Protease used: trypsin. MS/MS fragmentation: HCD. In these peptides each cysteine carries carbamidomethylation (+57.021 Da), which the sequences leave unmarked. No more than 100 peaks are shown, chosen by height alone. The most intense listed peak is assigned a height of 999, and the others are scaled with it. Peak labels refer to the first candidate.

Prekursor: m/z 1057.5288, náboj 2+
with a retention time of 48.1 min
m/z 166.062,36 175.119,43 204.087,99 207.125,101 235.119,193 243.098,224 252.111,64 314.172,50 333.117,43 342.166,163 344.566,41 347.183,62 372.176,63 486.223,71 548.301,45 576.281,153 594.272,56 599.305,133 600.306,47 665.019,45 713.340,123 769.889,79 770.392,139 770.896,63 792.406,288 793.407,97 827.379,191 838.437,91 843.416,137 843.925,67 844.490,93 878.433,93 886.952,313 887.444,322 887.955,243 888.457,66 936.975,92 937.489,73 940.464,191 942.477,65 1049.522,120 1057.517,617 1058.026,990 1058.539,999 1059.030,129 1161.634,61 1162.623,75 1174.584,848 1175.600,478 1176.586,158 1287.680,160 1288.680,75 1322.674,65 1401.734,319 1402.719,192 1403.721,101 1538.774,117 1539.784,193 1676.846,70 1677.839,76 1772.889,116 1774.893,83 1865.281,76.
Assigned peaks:
- y1, 175.119
- internal-PH-CO, 207.125
- internal-PH, 235.119
- b2, 243.098
- internal-HN, 252.111
- a3, 314.172
- b3, 342.166
- internal-PHH, 372.176
- internal-PHHN, 486.223
- b5, 576.281
- internal-PHHNI, 599.305
- internal-PHHNI 13C, 600.306
- b6, 713.340
- y14²⁺, 769.889
- y14²⁺ 13C, 770.392
- y14²⁺ 13C2, 770.896
- y7, 792.406
- y7 13C, 793.407
- b7, 827.379
- y15²⁺, 838.437
- y16-NH3²⁺, 878.433
- y16²⁺, 886.952
- b8, 940.464
- y11, 1174.584
- y12, 1287.680
- y12 13C, 1288.680
- b12, 1322.674
- y13, 1401.734
- y14, 1538.774
- y14 13C, 1539.784
- y16, 1772.889
Proposed peptides:
- (+42.01)-AEVPHHNIPAVDMLNATSR (0.90)
PTMs: acetylation on the N-terminus
Theoretical neutral mass: 2113.0375 Da
Mass error: +2.6 ppm
Explained intensity: 46%
Bonds covered: 9 of 18
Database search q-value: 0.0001
Neutral mass: 2113.043 Da
Order not fixed by the main ion series: A1-E2, P9-D12, M13-S18